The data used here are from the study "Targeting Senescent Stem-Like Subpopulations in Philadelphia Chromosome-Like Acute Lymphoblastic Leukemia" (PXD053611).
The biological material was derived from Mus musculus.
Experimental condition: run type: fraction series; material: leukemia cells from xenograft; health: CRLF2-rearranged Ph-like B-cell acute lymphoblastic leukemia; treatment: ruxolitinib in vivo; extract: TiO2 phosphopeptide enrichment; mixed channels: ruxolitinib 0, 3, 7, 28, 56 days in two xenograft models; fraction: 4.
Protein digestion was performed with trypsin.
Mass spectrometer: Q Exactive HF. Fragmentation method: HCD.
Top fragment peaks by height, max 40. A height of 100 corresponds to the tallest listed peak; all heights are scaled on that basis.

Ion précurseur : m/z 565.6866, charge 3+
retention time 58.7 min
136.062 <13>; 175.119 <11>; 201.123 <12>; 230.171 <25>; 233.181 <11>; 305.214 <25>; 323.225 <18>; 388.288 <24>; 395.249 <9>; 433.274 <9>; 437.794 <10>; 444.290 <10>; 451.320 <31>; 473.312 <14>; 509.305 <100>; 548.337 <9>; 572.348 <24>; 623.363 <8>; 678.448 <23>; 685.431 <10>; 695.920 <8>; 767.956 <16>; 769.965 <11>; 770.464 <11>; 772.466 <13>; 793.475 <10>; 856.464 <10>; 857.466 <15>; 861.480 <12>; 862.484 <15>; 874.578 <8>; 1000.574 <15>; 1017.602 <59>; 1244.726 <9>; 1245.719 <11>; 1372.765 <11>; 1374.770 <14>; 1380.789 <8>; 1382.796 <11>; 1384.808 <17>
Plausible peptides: {"(+304.21)-RQLSLDINK(+304.21)": "confident, 99%"}
Mods: a TMTpro tag on the N-terminus and a TMTpro tag on K9
Elemental formula: C62[13C]14H133N17[15N]4O21
Calculated mass: 1694.0336 Da
Share of listed intensity explained: 51%
Bond coverage: 4 of 8
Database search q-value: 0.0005
Residues whose order the peaks leave open: R1-S4, I7-N8
Annotation: b6++ (509.305); b6+ (1017.602); y1+ (451.320); cleaved tag (305.214); b2-NH3+ (572.348); y3+ (678.448); b6-NH3+ (1000.574); b4-NH3+ (772.466); int LS (201.123); y4+ (793.475); b3-NH3+ (685.431); b8+ (1244.726); b4++ (395.249); y2-NH3+ (548.337)